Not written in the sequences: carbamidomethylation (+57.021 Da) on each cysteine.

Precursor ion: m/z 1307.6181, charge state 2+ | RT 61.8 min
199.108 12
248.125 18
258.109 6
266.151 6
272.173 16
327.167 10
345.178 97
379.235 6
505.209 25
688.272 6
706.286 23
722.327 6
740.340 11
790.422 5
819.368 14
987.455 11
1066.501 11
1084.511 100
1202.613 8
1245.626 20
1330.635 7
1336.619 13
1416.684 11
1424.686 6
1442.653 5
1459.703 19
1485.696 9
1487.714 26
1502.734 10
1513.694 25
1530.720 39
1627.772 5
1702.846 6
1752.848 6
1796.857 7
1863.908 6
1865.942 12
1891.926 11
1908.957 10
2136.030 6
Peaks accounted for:
ion	m/z
int(PT)	199.108
y2	248.125
int(APP)	266.151
y3-H2O	327.167
y3	345.178
int(PPAL)	379.235
y4	505.209
y7-H2O	688.272
y7	706.286
y8	819.368
y10	987.455
y11-H2O	1066.501
y11	1084.511
b11	1330.635
b12-NH3	1442.653
b13-NH3	1513.694
b13	1530.720
b14	1627.772
b17-NH3	1891.926
b17	1908.957
Suggested sequence: K(succ)ELGYRPGVDDEAPPALGGSCPTQ, probability 0.25

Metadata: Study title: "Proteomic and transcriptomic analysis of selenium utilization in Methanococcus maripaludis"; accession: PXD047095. Species: Methanococcus maripaludis. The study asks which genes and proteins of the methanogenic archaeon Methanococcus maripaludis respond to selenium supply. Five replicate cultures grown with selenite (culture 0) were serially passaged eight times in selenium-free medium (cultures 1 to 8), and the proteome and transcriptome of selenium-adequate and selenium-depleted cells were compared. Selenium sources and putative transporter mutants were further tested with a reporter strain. Conditions of this sample: strain: JJ (DSM 2067); genome: CP026606; material: cells; medium: McSe medium. Cleaved with trypsin. Acquisition details: instrument Q Exactive, fragmentation HCD.